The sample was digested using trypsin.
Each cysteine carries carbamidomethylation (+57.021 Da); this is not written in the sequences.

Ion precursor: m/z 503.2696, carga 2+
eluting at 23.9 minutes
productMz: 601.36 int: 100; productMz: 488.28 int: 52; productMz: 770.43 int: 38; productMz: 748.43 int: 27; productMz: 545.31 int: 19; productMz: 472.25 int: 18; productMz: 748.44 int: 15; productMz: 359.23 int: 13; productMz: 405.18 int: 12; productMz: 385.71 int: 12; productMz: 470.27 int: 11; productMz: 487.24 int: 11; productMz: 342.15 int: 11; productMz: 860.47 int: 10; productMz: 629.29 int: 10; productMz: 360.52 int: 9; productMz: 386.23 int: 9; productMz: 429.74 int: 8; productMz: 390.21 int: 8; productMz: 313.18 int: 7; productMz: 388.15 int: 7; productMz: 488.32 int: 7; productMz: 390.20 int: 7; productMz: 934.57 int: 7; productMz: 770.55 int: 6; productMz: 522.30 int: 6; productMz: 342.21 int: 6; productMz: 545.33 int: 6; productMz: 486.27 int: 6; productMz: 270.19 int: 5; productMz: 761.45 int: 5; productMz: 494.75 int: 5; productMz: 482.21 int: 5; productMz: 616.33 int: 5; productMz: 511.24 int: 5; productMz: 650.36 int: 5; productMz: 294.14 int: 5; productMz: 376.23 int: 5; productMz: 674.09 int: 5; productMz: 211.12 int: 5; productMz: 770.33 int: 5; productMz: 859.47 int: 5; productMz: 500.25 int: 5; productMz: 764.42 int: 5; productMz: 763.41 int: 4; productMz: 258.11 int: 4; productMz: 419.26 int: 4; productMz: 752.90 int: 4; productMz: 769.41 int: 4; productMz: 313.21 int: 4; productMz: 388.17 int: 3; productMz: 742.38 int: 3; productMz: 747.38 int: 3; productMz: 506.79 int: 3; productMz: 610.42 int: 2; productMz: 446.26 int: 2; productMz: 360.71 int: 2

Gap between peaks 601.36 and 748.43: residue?
The difference is 147.07, which corresponds to phenylalanine (F), residue mass 147.07.

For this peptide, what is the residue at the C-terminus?
Arginine, symbol R.

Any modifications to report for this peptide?
No, nothing to report.

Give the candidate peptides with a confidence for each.
1. EQFIELAR | very high

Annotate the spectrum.
y3 (359.23), y4 (488.28), y5 (601.36), y6 (748.43), b2 (258.11), b3 (405.18), y3-NH3 (342.21), y4-H2O (470.27), y7-NH3 (859.47), y7-H2O 2+ (429.74), b3-NH3 (388.15), b4-H2O (500.25), b5-H2O (629.29), b6-H2O (742.38), precursor-NH3 2+ (494.75), int FIE (390.20)